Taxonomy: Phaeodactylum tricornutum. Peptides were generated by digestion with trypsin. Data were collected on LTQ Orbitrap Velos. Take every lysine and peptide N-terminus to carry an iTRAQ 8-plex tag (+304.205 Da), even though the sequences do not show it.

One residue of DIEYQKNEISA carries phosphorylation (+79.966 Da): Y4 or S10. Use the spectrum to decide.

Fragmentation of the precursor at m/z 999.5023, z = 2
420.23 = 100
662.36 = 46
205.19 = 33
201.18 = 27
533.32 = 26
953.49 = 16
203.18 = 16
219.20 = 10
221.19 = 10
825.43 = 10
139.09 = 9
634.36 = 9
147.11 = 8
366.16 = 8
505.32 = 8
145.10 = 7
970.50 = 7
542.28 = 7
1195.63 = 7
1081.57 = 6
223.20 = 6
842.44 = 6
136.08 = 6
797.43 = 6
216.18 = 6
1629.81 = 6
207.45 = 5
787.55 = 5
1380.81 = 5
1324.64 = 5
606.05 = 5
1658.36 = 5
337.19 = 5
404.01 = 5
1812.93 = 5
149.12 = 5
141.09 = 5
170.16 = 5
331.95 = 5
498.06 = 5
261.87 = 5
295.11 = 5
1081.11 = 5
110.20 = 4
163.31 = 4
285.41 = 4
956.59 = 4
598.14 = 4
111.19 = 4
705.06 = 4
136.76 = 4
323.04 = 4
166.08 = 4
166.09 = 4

Position of the modification: S10. Written out: DIEYQKNEIS(ph)A. Ion evidence (b4 at 825.43 and b5 at 953.49) fits S10, not Y4.

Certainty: 0.95
Ions assigned:
ion	m/z
b1	420.23
b2	533.32
b3	662.36
b4	825.43
b5	953.49
a2	505.32
a3	634.36
a4	797.43
Y immonium	136.08